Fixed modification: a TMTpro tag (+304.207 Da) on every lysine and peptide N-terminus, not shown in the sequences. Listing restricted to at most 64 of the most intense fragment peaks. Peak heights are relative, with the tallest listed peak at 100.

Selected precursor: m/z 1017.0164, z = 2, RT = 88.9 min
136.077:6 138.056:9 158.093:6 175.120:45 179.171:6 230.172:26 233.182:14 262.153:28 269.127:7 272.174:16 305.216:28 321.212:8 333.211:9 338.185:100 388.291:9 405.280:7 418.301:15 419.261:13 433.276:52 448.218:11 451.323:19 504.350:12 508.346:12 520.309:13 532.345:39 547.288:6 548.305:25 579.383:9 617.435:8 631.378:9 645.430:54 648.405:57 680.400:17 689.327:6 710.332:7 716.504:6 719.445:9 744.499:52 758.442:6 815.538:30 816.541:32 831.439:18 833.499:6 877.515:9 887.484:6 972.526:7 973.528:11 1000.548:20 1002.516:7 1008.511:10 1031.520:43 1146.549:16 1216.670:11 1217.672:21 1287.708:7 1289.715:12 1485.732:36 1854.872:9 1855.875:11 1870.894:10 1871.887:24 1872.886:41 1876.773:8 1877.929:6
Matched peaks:
175.12,y1
448.22,y4
547.29,y5
831.44,y8
1031.52,y10
1146.55,y11
1485.73,y14
419.26,b1
548.31,b2
758.44,b4
887.48,b5
1002.52,b6
158.09,y1-NH3
520.31,a2
1008.51,parent-NH3(2+)
305.22,whole tag
Match: NEPLEDAEANVVGSER
Probability correct: 99%
Other candidates: nothing close
Modifications: only the fixed ones
Calculated monoisotopic mass: 2032.0034 Da
Mass error: +7.3 ppm
Explained intensity: 24%
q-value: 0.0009

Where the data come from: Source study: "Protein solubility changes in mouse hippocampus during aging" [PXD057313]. The sample was prepared from Mus musculus. The study examines how protein solubility changes in the mouse hippocampus during aging, profiling soluble and insoluble protein fractions. Samples from different ages and fractions were labelled with 18-plex TMT, pooled, and fractionated by basic pH reverse phase chromatography, so each run holds all conditions. Sample conditions: run type: fraction series; material: hippocampus; fraction: 8. Protease: trypsin. The instrument was Orbitrap Exploris 480, and the fragmentation method was HCD.